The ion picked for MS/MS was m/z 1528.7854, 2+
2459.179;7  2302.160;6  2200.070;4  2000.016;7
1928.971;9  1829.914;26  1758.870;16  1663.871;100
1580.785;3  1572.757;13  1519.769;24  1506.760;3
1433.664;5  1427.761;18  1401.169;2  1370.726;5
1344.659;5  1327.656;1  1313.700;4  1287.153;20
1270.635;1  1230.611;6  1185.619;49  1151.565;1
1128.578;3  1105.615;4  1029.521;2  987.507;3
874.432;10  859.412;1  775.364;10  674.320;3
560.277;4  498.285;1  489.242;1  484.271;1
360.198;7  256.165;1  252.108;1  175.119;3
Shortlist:
1. VVGIDLGTTNSAVAAMEGGKPTIVTNAEGQR (confidence 99%)
PTMs: none
Molecular formula: C128H218N38O46S
Calculated mass: 3055.5608 Da
Precursor mass error: -1.5 ppm
Intensity explained: 62%
Backbone bonds with an ion: 21 of 30
Neutral mass: 3055.556 Da
Annotation: {"y11": 1185.619, "y18": 1829.914, "prec-H2O^2": 1519.769, "y26^2": 1287.153, "y14": 1427.761, "y17": 1758.870, "y8": 874.432, "y7": 775.364, "y19": 1928.971, "y3": 360.198, "y20": 2000.016, "y25^2": 1230.611, "y23": 2302.160, "y13": 1370.726, "y27^2": 1344.659, "y5": 560.277, "y12": 1313.700, "y6": 674.320, "y1": 175.119, "y9": 987.507, "b12": 1128.578, "b3": 256.165, "y4": 489.242, "y23^2": 1151.565, "b5": 484.271}

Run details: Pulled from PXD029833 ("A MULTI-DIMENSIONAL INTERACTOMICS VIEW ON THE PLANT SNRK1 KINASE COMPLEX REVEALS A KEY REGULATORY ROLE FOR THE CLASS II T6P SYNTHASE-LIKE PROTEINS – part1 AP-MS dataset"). The sample originates from Arabidopsis thaliana. The peptides come from proteins digested with trypsin.